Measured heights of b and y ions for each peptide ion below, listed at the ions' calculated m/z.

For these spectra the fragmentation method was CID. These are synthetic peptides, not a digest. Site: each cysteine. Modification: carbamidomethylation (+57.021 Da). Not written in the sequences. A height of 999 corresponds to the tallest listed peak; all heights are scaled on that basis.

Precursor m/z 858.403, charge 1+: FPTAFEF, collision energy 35
• Ion at 295.129, int. 40 = y2
• Ion at 346.176, int. 80 = b3
• Ion at 417.213, int. 270 = b4
• Ion at 442.197, int. 20 = y3
• Ion at 564.282, int. 360 = b5
• Ion at 614.282, int. 40 = y5
• Ion at 693.324, int. 999 = b6
• Ion at 711.335, int. 230 = y6

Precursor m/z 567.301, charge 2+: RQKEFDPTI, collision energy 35
• Ion at 233.150, int. 60 = y2
• Ion at 285.167, int. 20 = b2
• Ion at 330.202, int. 380 = y3
• Ion at 402.704, int. 60 = b6(2+)
• Ion at 413.262, int. 40 = b3
• Ion at 445.229, int. 30 = y4
• Ion at 451.230, int. 60 = b7(2+)
• Ion at 501.754, int. 529 = b8(2+)
• Ion at 542.305, int. 40 = b4
• Ion at 689.373, int. 80 = b5
• Ion at 804.400, int. 999 = b6
• Ion at 901.453, int. 10 = b7

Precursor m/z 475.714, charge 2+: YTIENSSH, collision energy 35
• Ion at 156.077, int. 20 = y1
• Ion at 243.109, int. 30 = y2
• Ion at 265.118, int. 350 = b2
• Ion at 287.117, int. 20 = y5(2+)
• Ion at 330.141, int. 50 = y3
• Ion at 343.659, int. 120 = y6(2+)
• Ion at 378.202, int. 20 = b3
• Ion at 394.183, int. 50 = y7(2+)
• Ion at 444.184, int. 270 = y4
• Ion at 507.245, int. 70 = b4
• Ion at 573.226, int. 350 = y5
• Ion at 621.288, int. 40 = b5
• Ion at 686.310, int. 999 = y6
• Ion at 708.320, int. 20 = b6
• Ion at 787.358, int. 100 = y7
• Ion at 795.352, int. 20 = b7

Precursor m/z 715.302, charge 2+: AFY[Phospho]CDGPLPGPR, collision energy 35
• Ion at 219.113, int. 10 = b2
• Ion at 272.172, int. 40 = y2
• Ion at 329.193, int. 40 = y3
• Ion at 426.246, int. 999 = y4
• Ion at 462.142, int. 120 = b3
• Ion at 539.330, int. 20 = y5
• Ion at 606.249, int. 100 = y10(2+)
• Ion at 622.173, int. 60 = b4
• Ion at 636.383, int. 120 = y6
• Ion at 679.784, int. 50 = y11(2+)
• Ion at 693.404, int. 240 = y7
• Ion at 737.200, int. 130 = b5
• Ion at 794.221, int. 40 = b6
• Ion at 808.431, int. 120 = y8
• Ion at 968.462, int. 170 = y9
• Ion at 1004.358, int. 519 = b8
• Ion at 1101.411, int. 30 = b9
• Ion at 1158.433, int. 40 = b10
• Ion at 1211.491, int. 140 = y10
• Ion at 1255.485, int. 20 = b11

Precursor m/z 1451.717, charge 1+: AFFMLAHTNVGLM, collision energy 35
• Ion at 610.306, int. 20 = b5
• Ion at 681.343, int. 50 = b6
• Ion at 771.382, int. 170 = y7
• Ion at 818.402, int. 220 = b7
• Ion at 842.419, int. 80 = y8
• Ion at 919.449, int. 350 = b8
• Ion at 955.503, int. 40 = y9
• Ion at 1033.492, int. 260 = b9
• Ion at 1086.543, int. 90 = y10
• Ion at 1132.561, int. 999 = b10
• Ion at 1189.582, int. 400 = b11
• Ion at 1233.612, int. 40 = y11
• Ion at 1302.666, int. 969 = b12

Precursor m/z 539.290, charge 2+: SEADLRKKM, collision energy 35
• Ion at 217.082, int. 130 = b2
• Ion at 278.153, int. 70 = y2
• Ion at 288.119, int. 30 = b3
• Ion at 338.220, int. 110 = y5(2+)
• Ion at 395.734, int. 20 = y6(2+)
• Ion at 403.146, int. 60 = b4
• Ion at 406.248, int. 30 = y3
• Ion at 431.252, int. 340 = y7(2+)
• Ion at 464.764, int. 999 = b8(2+)
• Ion at 495.774, int. 40 = y8(2+)
• Ion at 516.230, int. 20 = b5
• Ion at 562.349, int. 40 = y4
• Ion at 672.331, int. 50 = b6
• Ion at 675.433, int. 170 = y5
• Ion at 790.460, int. 70 = y6
• Ion at 800.426, int. 190 = b7
• Ion at 861.497, int. 110 = y7

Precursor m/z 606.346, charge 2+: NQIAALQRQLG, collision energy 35
• Ion at 243.109, int. 90 = b2
• Ion at 317.182, int. 60 = y3
• Ion at 356.193, int. 140 = b3
• Ion at 427.230, int. 60 = b4
• Ion at 448.259, int. 50 = b8(2+)
• Ion at 473.283, int. 130 = y4
• Ion at 485.296, int. 10 = y9(2+)
• Ion at 498.267, int. 140 = b5
• Ion at 512.288, int. 689 = b9(2+)
• Ion at 549.325, int. 60 = y10(2+)
• Ion at 568.830, int. 999 = b10(2+)
• Ion at 601.342, int. 10 = y5
• Ion at 611.351, int. 30 = b6
• Ion at 714.426, int. 120 = y6
• Ion at 739.410, int. 50 = b7
• Ion at 785.463, int. 160 = y7
• Ion at 856.500, int. 210 = y8
• Ion at 895.511, int. 100 = b8
• Ion at 969.584, int. 120 = y9
• Ion at 1023.569, int. 80 = b9

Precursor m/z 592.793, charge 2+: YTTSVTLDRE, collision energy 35
• Ion at 265.118, int. 140 = b2
• Ion at 304.162, int. 60 = y2
• Ion at 366.166, int. 10 = b3
• Ion at 366.698, int. 50 = y6(2+)
• Ion at 410.214, int. 10 = y7(2+)
• Ion at 419.188, int. 190 = y3
• Ion at 453.198, int. 70 = b4
• Ion at 460.738, int. 110 = y8(2+)
• Ion at 511.262, int. 110 = y9(2+)
• Ion at 519.267, int. 450 = b9(2+)
• Ion at 532.273, int. 210 = y4
• Ion at 552.266, int. 120 = b5
• Ion at 633.320, int. 999 = y5
• Ion at 653.314, int. 50 = b6
• Ion at 732.389, int. 180 = y6
• Ion at 766.398, int. 30 = b7
• Ion at 819.421, int. 200 = y7
• Ion at 881.425, int. 30 = b8
• Ion at 920.468, int. 519 = y8
• Ion at 1021.516, int. 40 = y9
• Ion at 1037.526, int. 160 = b9

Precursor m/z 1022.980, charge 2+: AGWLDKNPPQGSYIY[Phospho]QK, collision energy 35
• Ion at 315.145, int. 30 = b3
• Ion at 428.229, int. 30 = b4
• Ion at 518.201, int. 100 = y3
• Ion at 543.256, int. 100 = b5
• Ion at 631.285, int. 90 = y4
• Ion at 671.351, int. 90 = b6
• Ion at 687.808, int. 10 = y11(2+)
• Ion at 751.856, int. 120 = y12(2+)
• Ion at 764.383, int. 10 = b14(2+)
• Ion at 785.394, int. 579 = b7
• Ion at 794.348, int. 60 = y5
• Ion at 809.369, int. 60 = y13(2+)
• Ion at 865.911, int. 60 = y14(2+)
• Ion at 881.380, int. 40 = y6
• Ion at 882.447, int. 60 = b8
• Ion at 885.898, int. 30 = b15(2+)
• Ion at 938.402, int. 110 = y7
• Ion at 949.927, int. 30 = b16(2+)
• Ion at 958.951, int. 90 = y15(2+)
• Ion at 979.500, int. 30 = b9
• Ion at 987.461, int. 40 = y16(2+)
• Ion at 1066.460, int. 10 = y8
• Ion at 1107.558, int. 70 = b10
• Ion at 1163.513, int. 250 = y9
• Ion at 1164.580, int. 140 = b11
• Ion at 1251.612, int. 40 = b12
• Ion at 1260.566, int. 999 = y10
• Ion at 1374.609, int. 140 = y11
• Ion at 1414.675, int. 50 = b13
• Ion at 1502.704, int. 70 = y12
• Ion at 1527.759, int. 100 = b14
• Ion at 1617.731, int. 20 = y13
• Ion at 1770.789, int. 40 = b15

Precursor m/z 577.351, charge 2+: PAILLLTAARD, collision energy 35
• Ion at 169.097, int. 30 = b2
• Ion at 282.181, int. 140 = b3
• Ion at 290.146, int. 50 = y2
• Ion at 361.183, int. 140 = y3
• Ion at 395.265, int. 180 = b4
• Ion at 432.220, int. 220 = y4
• Ion at 508.349, int. 290 = b5
• Ion at 510.832, int. 999 = b10(2+)
• Ion at 528.824, int. 20 = y10(2+)
• Ion at 533.268, int. 370 = y5
• Ion at 621.433, int. 240 = b6
• Ion at 646.352, int. 460 = y6
• Ion at 722.481, int. 120 = b7
• Ion at 759.436, int. 310 = y7
• Ion at 793.518, int. 40 = b8
• Ion at 864.555, int. 30 = b9
• Ion at 872.520, int. 180 = y8
• Ion at 985.604, int. 100 = y9
• Ion at 1056.641, int. 20 = y10

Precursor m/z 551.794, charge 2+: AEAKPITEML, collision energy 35
• Ion at 201.087, int. 60 = b2
• Ion at 263.142, int. 160 = y2
• Ion at 272.124, int. 30 = b3
• Ion at 356.205, int. 10 = b7(2+)
• Ion at 392.185, int. 40 = y3
• Ion at 400.219, int. 60 = b4
• Ion at 416.236, int. 10 = y7(2+)
• Ion at 420.727, int. 270 = b8(2+)
• Ion at 451.754, int. 20 = y8(2+)
• Ion at 486.247, int. 999 = b9(2+)
• Ion at 493.233, int. 70 = y4
• Ion at 516.276, int. 30 = y9(2+)
• Ion at 610.356, int. 100 = b6
• Ion at 703.370, int. 120 = y6
• Ion at 711.404, int. 80 = b7
• Ion at 831.464, int. 40 = y7
• Ion at 840.446, int. 609 = b8
• Ion at 902.502, int. 140 = y8
• Ion at 971.487, int. 200 = b9